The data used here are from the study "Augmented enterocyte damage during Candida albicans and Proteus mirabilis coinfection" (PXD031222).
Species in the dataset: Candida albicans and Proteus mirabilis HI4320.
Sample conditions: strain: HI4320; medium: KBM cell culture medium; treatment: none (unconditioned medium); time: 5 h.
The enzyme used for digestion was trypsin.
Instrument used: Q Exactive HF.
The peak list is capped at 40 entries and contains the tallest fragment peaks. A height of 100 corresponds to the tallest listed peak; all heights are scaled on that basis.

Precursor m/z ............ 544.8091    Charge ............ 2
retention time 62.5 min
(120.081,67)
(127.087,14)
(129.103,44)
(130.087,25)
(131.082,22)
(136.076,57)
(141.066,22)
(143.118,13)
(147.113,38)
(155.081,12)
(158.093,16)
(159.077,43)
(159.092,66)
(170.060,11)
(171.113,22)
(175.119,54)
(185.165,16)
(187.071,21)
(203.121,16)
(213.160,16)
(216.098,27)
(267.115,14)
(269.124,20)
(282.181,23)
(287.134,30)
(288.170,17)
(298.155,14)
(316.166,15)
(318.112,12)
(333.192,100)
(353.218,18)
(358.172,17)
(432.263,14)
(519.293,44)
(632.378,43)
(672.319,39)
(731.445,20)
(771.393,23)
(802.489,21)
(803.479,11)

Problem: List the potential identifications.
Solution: ASQAVLSVWK - firm

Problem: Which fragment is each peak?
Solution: y1 +K at 147.113 | y2 +W at 333.192 | y3 +V at 432.263 | y4 +S at 519.293 | y5 +L at 632.378 | y6 +V at 731.445 | y7 +A at 802.489 | b2 +AS at 159.077 | b3 +Q at 287.134 | b4 +A at 358.172 | y1-18 at 129.103 | y1-17 at 130.087 | y2-17 at 316.166 | b2-18 at 141.066 | b3-18 at 269.124 | a2 at 131.082 | int AV-28 at 143.118 | int AV at 171.113 | int VL-28 at 185.165 | int VL at 213.160 | int SQ at 216.098 | W immonium at 159.092

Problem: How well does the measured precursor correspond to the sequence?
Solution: The calculated m/z equals 544.8086; accordingly, the error equals +1.0 ppm.

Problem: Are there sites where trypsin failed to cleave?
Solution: No site was missed.

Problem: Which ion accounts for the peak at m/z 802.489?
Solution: The ion y7 accounts for m/z 802.489: the last 7 residues (AVLSVWK), charge 1+.